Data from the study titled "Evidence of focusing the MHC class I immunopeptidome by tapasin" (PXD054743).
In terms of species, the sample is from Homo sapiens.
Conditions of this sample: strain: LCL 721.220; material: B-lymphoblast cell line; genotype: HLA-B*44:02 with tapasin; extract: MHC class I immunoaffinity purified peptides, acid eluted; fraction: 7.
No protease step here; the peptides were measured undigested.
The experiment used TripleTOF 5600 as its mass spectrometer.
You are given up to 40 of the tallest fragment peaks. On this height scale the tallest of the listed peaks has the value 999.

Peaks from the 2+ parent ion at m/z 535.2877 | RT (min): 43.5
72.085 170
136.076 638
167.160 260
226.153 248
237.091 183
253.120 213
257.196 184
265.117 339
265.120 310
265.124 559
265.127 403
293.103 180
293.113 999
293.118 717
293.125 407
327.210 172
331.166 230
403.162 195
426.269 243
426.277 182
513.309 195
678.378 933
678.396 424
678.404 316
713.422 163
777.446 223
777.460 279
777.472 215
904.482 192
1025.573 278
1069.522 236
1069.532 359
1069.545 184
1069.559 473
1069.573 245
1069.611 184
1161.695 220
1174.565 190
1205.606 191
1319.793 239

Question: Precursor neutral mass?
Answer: That works out to 1068.561 Da: (m/z − 1.00728) × 2.

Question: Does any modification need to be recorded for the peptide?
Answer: No, there is none to report.

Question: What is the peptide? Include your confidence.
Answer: YEVPKTVSF
Posterior probability: 99%

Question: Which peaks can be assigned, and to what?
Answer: 136.076 imm(Y), 253.120 y2, 265.117 a2, 293.113 b2, 426.269 int. VPKT, 678.378 y6, 777.446 y7, 904.482 b8, 1069.559 p

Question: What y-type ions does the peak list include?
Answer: y2, y6 and y7.

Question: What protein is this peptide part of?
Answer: Ectonucleoside triphosphate diphosphohydrolase 4 (ENTPD4, Q9Y227), residues 281 to 289.

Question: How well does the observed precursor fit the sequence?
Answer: Calculation gives m/z 535.2819, hence an error of +10.9 ppm.

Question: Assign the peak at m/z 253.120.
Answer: m/z 253.120 is assigned as y2, that is, the last 2 residues (SF), charge 1+.